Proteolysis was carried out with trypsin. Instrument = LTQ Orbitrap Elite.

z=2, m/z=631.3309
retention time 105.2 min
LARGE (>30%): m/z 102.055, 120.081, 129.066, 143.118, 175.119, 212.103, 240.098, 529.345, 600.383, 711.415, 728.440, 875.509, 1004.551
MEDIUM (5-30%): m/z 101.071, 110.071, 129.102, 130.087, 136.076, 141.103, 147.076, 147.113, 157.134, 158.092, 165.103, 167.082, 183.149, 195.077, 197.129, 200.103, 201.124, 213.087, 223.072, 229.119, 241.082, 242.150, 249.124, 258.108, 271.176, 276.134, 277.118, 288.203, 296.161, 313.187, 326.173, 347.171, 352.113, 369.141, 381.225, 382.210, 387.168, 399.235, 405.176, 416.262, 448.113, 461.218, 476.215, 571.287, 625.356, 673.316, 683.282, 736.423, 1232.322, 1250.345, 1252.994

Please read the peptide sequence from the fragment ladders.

The precursor has m/z 631.3309 and charge 2+, which gives a neutral mass of 1260.647 Da.

Starting from water plus a proton (19.018), the y series reads from the C-terminus:
y1 175.119: +156.101 = R
y2 288.203: +113.084 = L/I
y3 416.262: +128.059 = Q
y4 529.345: +113.083 = L/I
y5 600.383: +71.038 = A
y6 728.440: +128.057 = Q
y7 875.509: +147.069 = F
y8 1004.551: +129.042 = E
Last y ion to MH+: 257.10 = possibly A + W, or E + Q (order not shown)

Putting the steps together: [257.10]EFQALQLR. This is not a full sequence. Read L as L or I.

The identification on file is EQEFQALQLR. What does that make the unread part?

The gap of 257.10 is EQ, calculated 257.101.
The whole peptide comes to 1260.646 Da, against 1260.647 measured.

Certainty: secure
Identified fragments: 175.12 (y1), 288.20 (y2), 416.26 (y3), 529.35 (y4), 600.38 (y5), 728.44 (y6), 875.51 (y7), 1004.55 (y8), 258.11 (b2), 158.09 (y1-NH3), 271.18 (y2-NH3), 399.24 (y3-NH3), 711.42 (y6-NH3), 240.10 (b2-H2O), 241.08 (b2-NH3), 369.14 (b3-H2O), 102.06 (a1), 200.10 (int QA), 242.15 (int LQ), 249.12 (int EF-CO), 276.13 (int FQ), 277.12 (int EF), 313.19 (int QAL), 347.17 (int FQA), 387.17 (int QEF-H2O), 405.18 (int QEF), 476.22 (int EFQA), 101.07 (imm(Q)), 120.08 (imm(F))